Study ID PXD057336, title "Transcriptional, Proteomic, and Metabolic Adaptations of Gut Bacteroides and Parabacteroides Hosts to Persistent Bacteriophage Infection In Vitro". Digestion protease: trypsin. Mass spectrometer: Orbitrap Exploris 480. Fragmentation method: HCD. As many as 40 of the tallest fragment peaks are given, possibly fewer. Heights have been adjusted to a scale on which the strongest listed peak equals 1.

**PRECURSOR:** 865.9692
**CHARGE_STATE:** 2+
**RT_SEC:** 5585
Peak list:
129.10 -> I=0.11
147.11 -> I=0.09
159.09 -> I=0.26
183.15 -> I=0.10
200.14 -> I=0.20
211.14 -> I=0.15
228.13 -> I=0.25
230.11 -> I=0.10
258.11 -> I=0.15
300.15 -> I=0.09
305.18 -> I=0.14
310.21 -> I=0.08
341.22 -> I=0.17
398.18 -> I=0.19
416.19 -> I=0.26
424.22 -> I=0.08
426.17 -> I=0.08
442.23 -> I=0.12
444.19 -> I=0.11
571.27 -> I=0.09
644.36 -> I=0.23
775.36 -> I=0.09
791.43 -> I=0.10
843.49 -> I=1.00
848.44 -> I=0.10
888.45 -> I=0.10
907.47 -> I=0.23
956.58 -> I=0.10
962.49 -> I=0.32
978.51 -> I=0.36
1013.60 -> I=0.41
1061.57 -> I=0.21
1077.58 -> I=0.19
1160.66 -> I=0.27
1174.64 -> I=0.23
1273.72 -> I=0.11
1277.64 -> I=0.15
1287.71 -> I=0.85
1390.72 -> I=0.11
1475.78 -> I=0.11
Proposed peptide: AALGEEFGLPAGTLVTGK (probable)
Chemical formula: C78H127N19O25
Backbone bonds with an ion: 8 of 17
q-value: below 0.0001
Measured neutral mass: 1729.924 Da
Stretches of unproven order: A1-L3, G4-E5, P10-V15, T16-G17
Matched peaks:
843.49  y9
1013.60  y11
1160.66  y12
305.18  y3
442.23  b5
129.10  y1-H2O
1475.78  y15
230.11  internal AGT
956.58  y10
888.45  b9
775.36  b8
571.27  b6
147.11  y1
300.15  internal LGE
424.22  b5-H2O